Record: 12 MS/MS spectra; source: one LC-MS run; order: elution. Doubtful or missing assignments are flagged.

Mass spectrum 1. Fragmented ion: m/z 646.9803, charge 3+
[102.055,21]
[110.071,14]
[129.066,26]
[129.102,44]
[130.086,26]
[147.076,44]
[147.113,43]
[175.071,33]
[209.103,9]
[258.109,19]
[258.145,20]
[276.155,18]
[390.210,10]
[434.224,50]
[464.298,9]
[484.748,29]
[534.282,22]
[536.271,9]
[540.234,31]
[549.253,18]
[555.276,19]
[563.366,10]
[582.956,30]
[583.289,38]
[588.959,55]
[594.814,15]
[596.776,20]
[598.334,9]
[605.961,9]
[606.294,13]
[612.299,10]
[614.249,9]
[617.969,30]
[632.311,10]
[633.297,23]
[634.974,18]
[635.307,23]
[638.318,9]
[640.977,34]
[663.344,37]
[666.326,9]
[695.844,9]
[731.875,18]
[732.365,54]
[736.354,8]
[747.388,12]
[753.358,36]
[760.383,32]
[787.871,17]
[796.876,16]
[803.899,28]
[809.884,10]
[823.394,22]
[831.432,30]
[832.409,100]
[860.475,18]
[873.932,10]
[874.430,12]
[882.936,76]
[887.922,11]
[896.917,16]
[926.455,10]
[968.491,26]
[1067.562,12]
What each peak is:
- 882.94: y17++
- 588.96: y17+++
- 434.22: y4
- 147.08: a2
- 129.10: y1-H2O
- 147.11: y1
- 663.34: y12++
- 753.36: b15++
- 640.98: prec-H2O+++
- 175.07: b2
- 760.38: y14++
- 540.23: b11++
- 617.97: y18+++
- 803.90: y15++
- 130.09: y1-NH3
- 823.39: b17-H2O++
- 102.06: imm. E
- 596.78: b12++
- 258.15: y2-H2O
- 258.11: b3-H2O
- 555.28: y16+++
- 549.25: y5
- 276.16: y2
- 860.48: y8
- 731.88: y13++
- 787.87: b16-H2O++
- 796.88: b16++
- 896.92: b18++
- 594.81: y11++
- 110.07: imm. H
- 874.43: y17-NH3++
- 747.39: y7
- 926.46: y18++
- 873.93: y17-H2O++
- 695.84: b14++
- 614.25: b7
- 209.10: y4-NH3++
Proposed peptide: SSTGSGHHRGDLVVDSAEK
Conf.: 99%
Also possible: none in contention
Mods: none
Share of listed intensity explained: 62%
Cleavage: one end was not made by the enzyme

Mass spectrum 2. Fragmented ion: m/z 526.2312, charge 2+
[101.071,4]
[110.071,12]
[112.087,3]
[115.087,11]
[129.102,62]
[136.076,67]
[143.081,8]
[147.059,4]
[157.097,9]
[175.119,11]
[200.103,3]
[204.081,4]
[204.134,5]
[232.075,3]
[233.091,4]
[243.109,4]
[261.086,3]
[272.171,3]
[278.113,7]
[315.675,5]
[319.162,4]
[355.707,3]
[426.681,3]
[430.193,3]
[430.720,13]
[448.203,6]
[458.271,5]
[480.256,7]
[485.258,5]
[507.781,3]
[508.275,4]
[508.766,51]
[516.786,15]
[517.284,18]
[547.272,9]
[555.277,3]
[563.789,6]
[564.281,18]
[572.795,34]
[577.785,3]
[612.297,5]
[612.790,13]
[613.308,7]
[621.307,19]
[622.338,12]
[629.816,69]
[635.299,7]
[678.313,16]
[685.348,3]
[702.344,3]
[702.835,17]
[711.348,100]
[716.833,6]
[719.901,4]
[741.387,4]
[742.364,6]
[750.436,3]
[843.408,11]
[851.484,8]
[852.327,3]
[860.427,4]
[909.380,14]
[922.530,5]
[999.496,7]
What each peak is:
- 129.10: y1-H2O
- 678.31: y6
- 909.38: y8
- 115.09: a2
- 547.27: y5
- 143.08: b2
- 448.20: y4
- 204.13: y2
- 319.16: y3
- 426.68: y7++
- 430.19: y4-H2O
- 200.10: b3
Proposed peptide: AAGC(+71.04)MVEDGK
Conf.: 40%
Also possible: none in contention

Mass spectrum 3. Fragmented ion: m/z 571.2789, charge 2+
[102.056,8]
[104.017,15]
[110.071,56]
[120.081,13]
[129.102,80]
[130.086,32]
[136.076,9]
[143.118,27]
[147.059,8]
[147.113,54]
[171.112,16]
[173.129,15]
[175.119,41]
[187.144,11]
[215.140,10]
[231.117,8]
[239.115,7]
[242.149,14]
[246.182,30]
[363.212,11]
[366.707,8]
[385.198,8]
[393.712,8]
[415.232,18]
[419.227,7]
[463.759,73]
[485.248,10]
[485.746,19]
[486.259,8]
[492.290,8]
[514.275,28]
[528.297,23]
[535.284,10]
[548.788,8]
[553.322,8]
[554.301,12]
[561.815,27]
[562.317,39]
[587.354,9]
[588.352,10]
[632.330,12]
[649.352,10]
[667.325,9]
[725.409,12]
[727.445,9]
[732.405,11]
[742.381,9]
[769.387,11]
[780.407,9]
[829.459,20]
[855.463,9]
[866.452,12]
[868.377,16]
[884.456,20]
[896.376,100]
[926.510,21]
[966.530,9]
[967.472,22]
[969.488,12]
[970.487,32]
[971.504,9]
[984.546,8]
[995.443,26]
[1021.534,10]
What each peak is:
- 896.38: b7
- 129.10: y1-H2O
- 147.11: y1
- 130.09: y1-NH3
- 246.18: y2
- 995.44: b8
- 868.38: a7
- 120.08: imm. F
- 866.45: y7
- 102.06: imm. E
- 147.06: a1
Proposed peptide: C(+71.04)TMRFGEVK
Conf.: 35%
Also possible: none in contention

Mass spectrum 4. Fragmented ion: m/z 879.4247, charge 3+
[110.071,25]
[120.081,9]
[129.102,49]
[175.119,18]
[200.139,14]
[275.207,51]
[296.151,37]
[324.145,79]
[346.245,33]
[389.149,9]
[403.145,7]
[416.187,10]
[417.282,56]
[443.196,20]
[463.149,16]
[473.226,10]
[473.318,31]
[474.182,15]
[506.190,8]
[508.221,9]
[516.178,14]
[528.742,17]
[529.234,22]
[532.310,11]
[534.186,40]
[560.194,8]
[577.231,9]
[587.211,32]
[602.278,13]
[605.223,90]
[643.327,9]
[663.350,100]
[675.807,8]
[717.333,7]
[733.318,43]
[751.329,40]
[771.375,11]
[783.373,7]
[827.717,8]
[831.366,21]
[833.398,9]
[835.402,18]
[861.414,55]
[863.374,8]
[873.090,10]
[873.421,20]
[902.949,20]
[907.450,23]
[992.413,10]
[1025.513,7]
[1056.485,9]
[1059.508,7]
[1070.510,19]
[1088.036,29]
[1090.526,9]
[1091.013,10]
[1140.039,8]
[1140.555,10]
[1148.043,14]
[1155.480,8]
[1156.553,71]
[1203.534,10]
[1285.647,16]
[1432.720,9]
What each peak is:
- 324.15: b2
- 1156.55: y20++
- 296.15: a2
- 473.32: y4
- 1088.04: y19++
- 110.07: imm. H
- 907.45: y8
- 831.37: b7
- 873.42: prec-NH3+++
- 902.95: y15++
- 443.20: b3-H2O
- 1070.51: y9
- 175.12: y1
- 528.74: b9++
- 1285.65: y11
- 1148.04: y20-NH3++
- 200.14: y3-NH3++
- 602.28: b10++
- 771.38: y20+++
- 1203.53: b10
- 416.19: b7++
- 873.09: prec-H2O+++
- 1056.49: b9
- 1432.72: y12
- 120.08: imm. F
- 643.33: y11++
- 833.40: y7-NH3
- 675.81: b11++
- 717.33: b6
- 1059.51: y18++
- 783.37: b13++
Proposed peptide: HWHGAQNPQFFKSYGMMDGIKR at M+1
Conf.: 99%
Also possible: none in contention
Mods: none
Share of listed intensity explained: 42%

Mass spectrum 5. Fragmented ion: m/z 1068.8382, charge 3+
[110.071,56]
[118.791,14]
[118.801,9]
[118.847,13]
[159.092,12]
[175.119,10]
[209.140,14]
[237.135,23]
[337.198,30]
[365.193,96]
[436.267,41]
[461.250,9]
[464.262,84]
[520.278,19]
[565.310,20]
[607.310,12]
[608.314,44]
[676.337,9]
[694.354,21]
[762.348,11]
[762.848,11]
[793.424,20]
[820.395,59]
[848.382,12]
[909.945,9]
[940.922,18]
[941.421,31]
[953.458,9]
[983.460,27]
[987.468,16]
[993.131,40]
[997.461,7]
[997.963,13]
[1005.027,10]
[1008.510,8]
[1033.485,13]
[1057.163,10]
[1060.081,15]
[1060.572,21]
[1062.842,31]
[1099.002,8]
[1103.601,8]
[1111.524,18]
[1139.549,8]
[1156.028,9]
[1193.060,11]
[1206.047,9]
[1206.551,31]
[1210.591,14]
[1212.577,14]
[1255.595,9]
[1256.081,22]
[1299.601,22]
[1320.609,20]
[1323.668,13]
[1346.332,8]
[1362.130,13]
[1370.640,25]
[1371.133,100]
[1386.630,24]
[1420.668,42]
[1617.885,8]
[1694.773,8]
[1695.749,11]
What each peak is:
- 1371.13: y24++
- 365.19: b4
- 464.26: b5
- 820.40: y7
- 110.07: imm. H
- 608.31: y5
- 1420.67: y25++
- 436.27: a5
- 993.13: y26+++
- 1206.55: y21++
- 941.42: y16++
- 1062.84: prec-H2O+++
- 337.20: a4
- 983.46: y8
- 1386.63: y12
- 237.14: internal VH
- 1299.60: y11
- 1256.08: y22++
- 694.35: b7
- 1320.61: y23++
- 565.31: b6
- 793.42: b8
- 1111.52: y9
- 1210.59: b12
- 209.14: internal VH-CO
- 1212.58: y10
- 1033.49: y18++
- 1362.13: y24-H2O++
- 1323.67: b13
- 997.96: y17++
- 848.38: y15++
- 159.09: imm. W
- 762.85: y13++ 13C
- 1193.06: b22++
- 1695.75: y15
- 762.35: y13++
- 175.12: y1
- 909.95: b17++
- 1156.03: y20++
- 953.46: b18++
- 461.25: y4
- 676.34: b7-H2O
- 1139.55: b11
- 1008.51: b10
- 1099.00: y19++
Proposed peptide: AGVHVTEVTNMAIWGN(+0.98)HSSTQYPDFTNAR
Conf.: 95%
Also possible: none in contention
Mods: deamidation on N16
Share of listed intensity explained: 83%

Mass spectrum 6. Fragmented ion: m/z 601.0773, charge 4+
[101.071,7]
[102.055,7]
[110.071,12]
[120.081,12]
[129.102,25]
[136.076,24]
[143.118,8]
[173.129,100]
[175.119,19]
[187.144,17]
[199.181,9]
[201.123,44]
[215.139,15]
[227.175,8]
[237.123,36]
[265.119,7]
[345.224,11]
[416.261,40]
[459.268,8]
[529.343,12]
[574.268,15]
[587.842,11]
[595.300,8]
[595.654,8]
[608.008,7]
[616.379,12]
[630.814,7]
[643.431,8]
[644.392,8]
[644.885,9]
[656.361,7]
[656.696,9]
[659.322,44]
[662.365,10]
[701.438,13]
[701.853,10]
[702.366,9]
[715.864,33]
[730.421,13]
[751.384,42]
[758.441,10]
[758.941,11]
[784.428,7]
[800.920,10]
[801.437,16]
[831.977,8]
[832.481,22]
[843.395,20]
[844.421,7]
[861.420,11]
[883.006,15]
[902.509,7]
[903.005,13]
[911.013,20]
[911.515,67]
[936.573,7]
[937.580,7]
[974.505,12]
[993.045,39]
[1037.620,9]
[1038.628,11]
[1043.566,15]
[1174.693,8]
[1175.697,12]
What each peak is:
- 659.32: b12++
- 751.38: b14++
- 416.26: y4
- 715.86: b13++
- 175.12: y1
- 574.27: b10++
- 730.42: y7
- 616.38: y6
- 110.07: imm. H
- 529.34: y5
- 345.22: y3
- 800.92: b15++
- 143.12: a2
- 630.81: b11++
- 784.43: y8-NH3
Proposed peptide: AVISVHC(+71.04)HNDLGLAVANSLAAVR
Conf.: 65%
Also possible: none in contention

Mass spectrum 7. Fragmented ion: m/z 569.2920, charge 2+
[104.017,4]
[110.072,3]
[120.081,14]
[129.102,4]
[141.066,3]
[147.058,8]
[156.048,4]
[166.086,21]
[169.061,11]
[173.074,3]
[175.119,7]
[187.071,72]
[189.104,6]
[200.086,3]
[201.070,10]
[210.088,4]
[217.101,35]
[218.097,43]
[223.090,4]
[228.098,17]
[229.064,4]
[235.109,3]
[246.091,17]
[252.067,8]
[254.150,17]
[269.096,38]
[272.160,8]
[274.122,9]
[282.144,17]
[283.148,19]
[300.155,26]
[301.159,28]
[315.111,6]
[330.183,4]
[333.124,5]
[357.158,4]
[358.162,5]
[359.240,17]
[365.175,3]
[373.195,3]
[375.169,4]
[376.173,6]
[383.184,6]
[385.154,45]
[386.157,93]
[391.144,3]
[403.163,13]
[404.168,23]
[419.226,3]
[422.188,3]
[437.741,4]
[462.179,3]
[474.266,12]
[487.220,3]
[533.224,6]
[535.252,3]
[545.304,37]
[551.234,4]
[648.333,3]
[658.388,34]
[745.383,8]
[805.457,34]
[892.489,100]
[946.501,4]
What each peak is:
- 892.49: y8
- 218.10: a2
- 545.30: y5
- 658.39: y6
- 805.46: y7
- 300.16: internal LAD
- 359.24: y3
- 246.09: b2
- 120.08: imm. F
- 474.27: y4
- 175.12: y1
- 315.11: b3-H2O
- 333.12: b3
- 437.74: y8-H2O++
- 419.23: internal SFLA
- 462.18: b4-H2O
Proposed peptide: AC(+71.04)SFLADLAR
Conf.: 75%
Also possible: none in contention

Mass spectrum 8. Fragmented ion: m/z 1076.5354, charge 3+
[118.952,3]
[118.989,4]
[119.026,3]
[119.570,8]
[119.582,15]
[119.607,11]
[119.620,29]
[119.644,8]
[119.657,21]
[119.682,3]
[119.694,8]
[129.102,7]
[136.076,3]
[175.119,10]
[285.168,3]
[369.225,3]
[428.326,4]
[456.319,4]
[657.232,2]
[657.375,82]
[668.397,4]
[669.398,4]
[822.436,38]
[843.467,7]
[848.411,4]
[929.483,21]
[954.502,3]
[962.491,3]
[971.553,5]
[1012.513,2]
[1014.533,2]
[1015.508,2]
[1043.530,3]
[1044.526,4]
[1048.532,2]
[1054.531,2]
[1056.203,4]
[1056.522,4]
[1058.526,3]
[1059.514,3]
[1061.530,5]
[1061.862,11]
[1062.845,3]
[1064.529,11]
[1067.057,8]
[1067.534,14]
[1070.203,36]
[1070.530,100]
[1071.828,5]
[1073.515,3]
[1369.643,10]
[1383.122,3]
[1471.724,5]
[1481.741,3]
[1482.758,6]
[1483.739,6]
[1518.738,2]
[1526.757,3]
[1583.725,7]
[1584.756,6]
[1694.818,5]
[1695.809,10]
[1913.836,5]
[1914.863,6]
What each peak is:
- 1070.53: prec-NH3+++
- 657.38: y12++
- 822.44: y15++
- 1070.20: prec-H2O+++
- 929.48: y17++
- 1369.64: b11
- 175.12: y1
- 1583.73: b13
- 843.47: y9
- 1471.72: y26++
- 1913.84: b16
- 971.55: y10
- 1526.76: b27++
- 285.17: b2
Proposed peptide: QRFGFTTVMWDVDTNDWRKPGSSVVAAR at M+1
Conf.: 90%
Also possible: none in contention
Mods: none
Share of listed intensity explained: 53%

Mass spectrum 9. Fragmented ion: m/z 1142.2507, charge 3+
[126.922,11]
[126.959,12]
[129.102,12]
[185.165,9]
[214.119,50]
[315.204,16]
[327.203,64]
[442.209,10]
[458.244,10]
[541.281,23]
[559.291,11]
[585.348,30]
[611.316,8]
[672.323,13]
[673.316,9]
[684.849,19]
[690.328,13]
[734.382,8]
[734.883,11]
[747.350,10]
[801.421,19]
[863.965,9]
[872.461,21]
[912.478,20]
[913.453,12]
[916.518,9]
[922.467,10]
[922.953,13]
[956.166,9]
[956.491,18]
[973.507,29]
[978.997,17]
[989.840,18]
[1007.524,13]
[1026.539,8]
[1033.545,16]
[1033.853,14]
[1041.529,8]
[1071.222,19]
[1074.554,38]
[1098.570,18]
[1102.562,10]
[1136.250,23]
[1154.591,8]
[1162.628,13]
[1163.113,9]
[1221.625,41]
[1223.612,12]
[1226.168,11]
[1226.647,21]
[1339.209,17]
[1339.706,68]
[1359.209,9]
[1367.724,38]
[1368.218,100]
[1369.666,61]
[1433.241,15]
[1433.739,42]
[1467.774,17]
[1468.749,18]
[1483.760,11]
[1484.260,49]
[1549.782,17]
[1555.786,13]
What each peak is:
- 1368.22: y26++
- 1339.71: y25++
- 327.20: b3
- 214.12: b2
- 1484.26: y28++
- 1433.74: y27++
- 1221.63: y11
- 1074.55: y10
- 585.35: y5
- 973.51: y9
- 541.28: b5-H2O
- 1136.25: prec-H2O+++
- 1226.65: y23++
- 872.46: y8
- 684.85: y12++
- 801.42: y7
- 956.49: y9-NH3
- 1098.57: y20++
- 1549.78: y29++
- 1467.77: y13
- 315.20: y3
- 922.95: b18++
- 1555.79: b29++
- 1162.63: y21++
- 690.33: b6
- 672.32: b6-H2O
- 129.10: y1-H2O
- 559.29: b5
- 734.88: y13++ 13C
- 747.35: b7
- 458.24: b4
- 1102.56: b21++
- 1359.21: y26-H2O++
- 673.32: b6-NH3
- 611.32: y11++
- 734.38: y13++
Proposed peptide: VNLMTMGPEGAKITN(+0.98)ASQLVFFTTATDRNPAK
Conf.: 45%
Also possible: VNLMTMGPEGAKITNASQ(+0.98)LVFFTTATDRNPAK (prob. 30%)
Positional isomers that this scan does not fully resolve.

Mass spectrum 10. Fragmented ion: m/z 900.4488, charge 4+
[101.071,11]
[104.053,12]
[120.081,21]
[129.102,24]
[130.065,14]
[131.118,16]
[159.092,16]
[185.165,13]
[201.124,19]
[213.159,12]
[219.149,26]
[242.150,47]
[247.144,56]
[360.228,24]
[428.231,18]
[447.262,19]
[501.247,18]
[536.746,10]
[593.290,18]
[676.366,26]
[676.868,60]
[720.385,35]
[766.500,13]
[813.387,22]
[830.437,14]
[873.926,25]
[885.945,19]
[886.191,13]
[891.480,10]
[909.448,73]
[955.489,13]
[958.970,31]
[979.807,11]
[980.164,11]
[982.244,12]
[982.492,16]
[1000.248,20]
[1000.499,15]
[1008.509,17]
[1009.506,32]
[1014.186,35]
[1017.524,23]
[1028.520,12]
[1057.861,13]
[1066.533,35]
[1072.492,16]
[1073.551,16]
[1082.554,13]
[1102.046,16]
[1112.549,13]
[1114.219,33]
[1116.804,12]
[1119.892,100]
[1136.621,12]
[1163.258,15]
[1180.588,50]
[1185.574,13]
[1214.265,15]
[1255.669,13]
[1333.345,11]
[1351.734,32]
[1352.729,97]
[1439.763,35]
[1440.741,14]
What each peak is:
- 1119.89: y30+++
- 909.45: y17++
- 242.15: b2
- 1014.19: y28+++
- 1066.53: y20++
- 1009.51: y19++
- 958.97: y18++
- 873.93: y16++
- 593.29: y11-NH3++
- 428.23: b3
- 159.09: imm. W
- 982.49: b17-H2O++
- 1102.05: y21++
- 1000.50: y19-H2O++
- 830.44: y8
- 1185.57: y11-NH3
- 1057.86: y29+++
- 1028.52: y10-H2O
- 104.05: imm. M
- 101.07: imm. Q
- 891.48: b15++
Proposed peptide: IQWMPRPIISC(+71.04)ANTVAENMGIRTDSPLASEAR
Conf.: 35%
Also possible: none in contention

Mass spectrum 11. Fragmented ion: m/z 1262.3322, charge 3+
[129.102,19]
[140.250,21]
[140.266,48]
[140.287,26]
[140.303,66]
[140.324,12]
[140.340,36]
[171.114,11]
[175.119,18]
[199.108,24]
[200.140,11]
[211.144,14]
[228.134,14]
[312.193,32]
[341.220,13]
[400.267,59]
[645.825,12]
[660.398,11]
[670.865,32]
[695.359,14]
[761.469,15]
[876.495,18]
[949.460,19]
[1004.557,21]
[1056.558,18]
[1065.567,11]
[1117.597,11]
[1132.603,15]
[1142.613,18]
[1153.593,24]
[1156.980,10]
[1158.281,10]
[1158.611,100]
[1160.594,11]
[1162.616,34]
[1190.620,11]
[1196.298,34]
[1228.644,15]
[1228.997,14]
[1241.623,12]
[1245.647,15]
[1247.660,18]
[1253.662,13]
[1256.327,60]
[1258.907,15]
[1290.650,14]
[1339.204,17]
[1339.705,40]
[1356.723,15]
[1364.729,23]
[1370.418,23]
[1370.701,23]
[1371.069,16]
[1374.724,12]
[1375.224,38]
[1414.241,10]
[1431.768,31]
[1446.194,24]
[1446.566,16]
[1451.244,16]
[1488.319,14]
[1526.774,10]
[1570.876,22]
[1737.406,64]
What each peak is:
- 1158.61: y33+++
- 1737.41: y33++
- 1256.33: prec-H2O+++
- 1339.71: y25++
- 1375.22: y26++
- 1196.30: y34+++
- 312.19: b3
- 1431.77: y27++
- 199.11: b2
- 175.12: y1
- 1132.60: y21++
- 1245.65: b24-NH3++
- 1228.64: y35+++
- 695.36: y13-NH3++
- 1488.32: y28++
- 341.22: internal NLL
- 1374.72: b14-H2O
- 1190.62: y11-NH3
- 1065.57: y9
- 171.11: a2
Proposed peptide: TPLPSAENLLAGLDESRITLAN(+0.98)TQAAALYETANKAR
Conf.: 45%
Also possible: TPLPSAENLLAGLDESRITLANTQ(+0.98)AAALYETANKAR (prob. 30%)
Positional isomers that this scan does not fully resolve.

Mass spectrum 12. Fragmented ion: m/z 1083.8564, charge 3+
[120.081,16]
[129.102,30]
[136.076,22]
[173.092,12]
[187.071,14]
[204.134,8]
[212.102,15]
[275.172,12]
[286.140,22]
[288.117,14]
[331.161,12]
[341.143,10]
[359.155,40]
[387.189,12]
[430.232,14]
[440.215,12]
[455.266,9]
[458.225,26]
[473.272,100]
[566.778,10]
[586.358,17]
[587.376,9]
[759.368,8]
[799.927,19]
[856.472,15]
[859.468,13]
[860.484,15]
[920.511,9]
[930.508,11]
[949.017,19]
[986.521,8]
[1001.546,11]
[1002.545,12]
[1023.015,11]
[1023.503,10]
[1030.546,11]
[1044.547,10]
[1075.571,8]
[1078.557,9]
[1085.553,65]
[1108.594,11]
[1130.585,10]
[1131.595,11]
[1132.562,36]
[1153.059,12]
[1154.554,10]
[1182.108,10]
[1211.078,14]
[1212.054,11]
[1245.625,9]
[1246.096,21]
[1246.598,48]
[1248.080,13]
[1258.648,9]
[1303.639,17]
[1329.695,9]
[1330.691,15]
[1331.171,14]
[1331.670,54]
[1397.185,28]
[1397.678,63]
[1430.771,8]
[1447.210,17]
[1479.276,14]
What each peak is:
- 473.27: y5
- 359.16: b4
- 129.10: y1-H2O
- 458.23: b5
- 136.08: imm. Y
- 286.14: internal GEV
- 586.36: y6
- 120.08: imm. F
- 1330.69: y14 13C
- 212.10: b3-H2O
- 430.23: a5
- 288.12: internal TGE
- 859.47: y9
- 275.17: y3
- 331.16: a4
- 1002.55: y11 13C
- 173.09: b2
- 387.19: internal TGEV
- 440.22: b5-H2O
- 1001.55: y11
- 930.51: y10
- 1131.60: y12 13C
- 341.14: b4-H2O
- 1130.59: y12
- 455.27: y5-H2O
- 1329.70: y14
- 1258.65: y13
- 759.37: b8
- 204.13: y2
Proposed peptide: ATGEVMGIADNFGMAYYKAQEAAGCILPTAGK at M+1
Conf.: 55%
Also possible: ATGEVMGIADN(+0.98)FGMAYYKAQEAAGCILPTAGK (prob. 30%)

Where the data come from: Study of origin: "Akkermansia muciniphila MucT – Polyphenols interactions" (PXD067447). Sample origin: Akkermansia muciniphila ATCC BAA-835. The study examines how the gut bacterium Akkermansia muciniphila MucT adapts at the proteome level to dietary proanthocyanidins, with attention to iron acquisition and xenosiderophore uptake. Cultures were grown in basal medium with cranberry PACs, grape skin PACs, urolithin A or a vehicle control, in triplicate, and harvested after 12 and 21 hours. Sample details: strain: MucT (ATCC BAA-835); material: cells; medium: basal medium; treatment: vehicle control; time: 12 h. Protease: trypsin. Recorded with HCD fragmentation (instrument: Orbitrap Exploris 480).